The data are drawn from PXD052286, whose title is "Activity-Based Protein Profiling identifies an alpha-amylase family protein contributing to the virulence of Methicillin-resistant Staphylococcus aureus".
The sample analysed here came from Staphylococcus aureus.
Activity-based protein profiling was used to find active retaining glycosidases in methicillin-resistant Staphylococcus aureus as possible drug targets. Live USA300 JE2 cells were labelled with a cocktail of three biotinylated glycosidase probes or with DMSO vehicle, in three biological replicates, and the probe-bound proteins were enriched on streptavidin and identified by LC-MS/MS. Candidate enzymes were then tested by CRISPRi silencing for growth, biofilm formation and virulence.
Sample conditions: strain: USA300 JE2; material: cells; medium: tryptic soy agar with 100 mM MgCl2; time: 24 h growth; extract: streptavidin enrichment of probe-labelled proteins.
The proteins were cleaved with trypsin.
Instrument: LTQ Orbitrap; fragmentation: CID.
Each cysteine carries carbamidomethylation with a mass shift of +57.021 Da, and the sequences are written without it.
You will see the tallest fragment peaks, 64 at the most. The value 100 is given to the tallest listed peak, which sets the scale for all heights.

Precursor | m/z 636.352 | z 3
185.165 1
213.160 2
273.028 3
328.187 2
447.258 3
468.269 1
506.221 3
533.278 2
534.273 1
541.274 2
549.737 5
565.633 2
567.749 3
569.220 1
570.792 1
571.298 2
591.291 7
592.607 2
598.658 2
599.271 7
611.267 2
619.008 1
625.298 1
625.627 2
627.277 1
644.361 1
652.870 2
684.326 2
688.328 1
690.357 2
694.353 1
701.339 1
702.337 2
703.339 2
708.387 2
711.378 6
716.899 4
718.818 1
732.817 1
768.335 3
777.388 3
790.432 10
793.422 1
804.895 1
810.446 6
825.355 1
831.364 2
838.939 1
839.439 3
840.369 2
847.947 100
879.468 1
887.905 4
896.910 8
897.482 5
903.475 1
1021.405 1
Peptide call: LVDFQQQIVDHIQPVK - 0.90
Molecular formula: C87H139N23O25 | Calculated mass: 1906.0312 Da | Cleavages seen: 6 of 15 | Taxon: Staphylococcus aureus | Measured neutral mass: 1906.034 Da
Fragment assignments:
185.165 1 a(2)
213.160 2 b(2)
273.028 3 unassigned
328.187 2 b(3)
447.258 3 unassigned
468.269 1 y(8)²⁺
506.221 3 unassigned
533.278 2 unassigned
534.273 1 unassigned
541.274 2 unassigned
549.737 5 unassigned
565.633 2 y(14)³⁺
567.749 3 unassigned
569.220 1 unassigned
570.792 1 unassigned
571.298 2 unassigned
591.291 7 unassigned
592.607 2 unassigned
598.658 2 y(15)³⁺
599.271 7 unassigned
611.267 2 unassigned
619.008 1 unassigned
625.298 1 unassigned
625.627 2 unassigned
627.277 1 unassigned
644.361 1 y(11)-NH3²⁺
652.870 2 y(11)²⁺
684.326 2 unassigned
688.328 1 unassigned
690.357 2 unassigned
694.353 1 unassigned
701.339 1 unassigned
702.337 2 unassigned
703.339 2 unassigned
708.387 2 y(12)-NH3²⁺
711.378 6 unassigned
716.899 4 y(12)²⁺
718.818 1 unassigned
732.817 1 unassigned
768.335 3 unassigned
777.388 3 unassigned
790.432 10 y(13)²⁺
793.422 1 unassigned
804.895 1 unassigned
810.446 6 unassigned
825.355 1 unassigned
831.364 2 unassigned
838.939 1 y(14)-H2O²⁺
839.439 3 y(14)-NH3²⁺
840.369 2 unassigned
847.947 100 y(14)²⁺
879.468 1 unassigned
887.905 4 unassigned
896.910 8 unassigned
897.482 5 y(15)²⁺
903.475 1 unassigned
1021.405 1 unassigned